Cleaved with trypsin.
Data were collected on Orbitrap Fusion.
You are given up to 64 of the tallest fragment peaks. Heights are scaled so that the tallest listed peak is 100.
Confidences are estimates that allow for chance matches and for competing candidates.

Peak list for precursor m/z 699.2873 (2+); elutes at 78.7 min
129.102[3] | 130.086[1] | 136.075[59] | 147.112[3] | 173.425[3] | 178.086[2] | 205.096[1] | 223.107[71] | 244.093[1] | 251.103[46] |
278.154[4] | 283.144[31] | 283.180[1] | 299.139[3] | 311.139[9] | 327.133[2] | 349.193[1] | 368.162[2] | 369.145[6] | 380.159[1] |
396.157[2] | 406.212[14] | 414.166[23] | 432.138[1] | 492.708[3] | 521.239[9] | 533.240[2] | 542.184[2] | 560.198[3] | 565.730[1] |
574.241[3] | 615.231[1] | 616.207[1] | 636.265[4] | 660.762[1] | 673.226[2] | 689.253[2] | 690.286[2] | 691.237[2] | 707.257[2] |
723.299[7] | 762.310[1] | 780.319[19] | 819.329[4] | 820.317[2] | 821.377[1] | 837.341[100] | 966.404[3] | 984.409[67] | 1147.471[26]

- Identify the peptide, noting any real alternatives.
  SYYFGGSDDGAMK (prob. 0.99)

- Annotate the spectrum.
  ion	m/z
y1-18	129.102
y1-17	130.086
Imm-Y	136.075
y1	147.112
int(FG)	205.096
a2	223.107
int(DGA)	244.093
b2	251.103
y2	278.154
int(YF-28)	283.144
int(YY-28)	299.139
int(YF)	311.139
int(YY)	327.133
y3	349.193
int(YFG)	368.162
b3-18	396.157
y4	406.212
b3	414.166
y10(2+)	492.708
y5	521.239
y11-17(2+)	565.730
y11(2+)	574.241
y6	636.265
p-18(2+)	690.286
y7	723.299
b7	762.310
y8	780.319
y9-18	819.329
y9-17	820.317
y9	837.341
y10-18	966.404
y10	984.409
y11	1147.471